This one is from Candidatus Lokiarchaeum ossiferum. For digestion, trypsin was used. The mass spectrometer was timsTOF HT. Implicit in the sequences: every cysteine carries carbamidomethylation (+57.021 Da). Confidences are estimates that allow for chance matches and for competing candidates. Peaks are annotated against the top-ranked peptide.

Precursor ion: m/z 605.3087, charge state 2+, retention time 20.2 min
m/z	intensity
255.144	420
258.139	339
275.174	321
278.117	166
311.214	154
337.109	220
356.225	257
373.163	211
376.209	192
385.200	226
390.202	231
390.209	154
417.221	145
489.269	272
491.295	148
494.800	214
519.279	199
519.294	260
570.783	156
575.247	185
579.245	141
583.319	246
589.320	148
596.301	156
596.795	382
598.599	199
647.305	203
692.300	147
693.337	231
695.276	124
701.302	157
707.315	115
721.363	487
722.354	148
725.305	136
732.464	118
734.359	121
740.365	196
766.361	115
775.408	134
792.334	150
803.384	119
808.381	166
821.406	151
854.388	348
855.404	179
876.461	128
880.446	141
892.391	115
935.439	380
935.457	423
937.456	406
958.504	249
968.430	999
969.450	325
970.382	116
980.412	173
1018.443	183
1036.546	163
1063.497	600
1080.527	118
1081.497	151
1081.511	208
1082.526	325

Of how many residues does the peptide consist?
Peptide length = 10 residues.

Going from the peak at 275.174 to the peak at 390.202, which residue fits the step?
The residue matching the gap of 115.028 is aspartate (D), residue mass 115.027.

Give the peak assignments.
y_2 at 275.17; y_3 at 390.20; y_4 at 489.27; y_7 at 854.39; y_8 at 968.43; y_9 at 1081.51; b_3 at 356.23; b_4 at 519.29; b_6 at 721.36; b_8 at 935.44; b_9 at 1063.50; b_7-NH3 at 803.38; a_4 at 491.30; parent-H2O++ at 596.30; parent-NH3++ at 596.80

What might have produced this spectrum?
KLNYSDVDQK
Estimated probability: 99%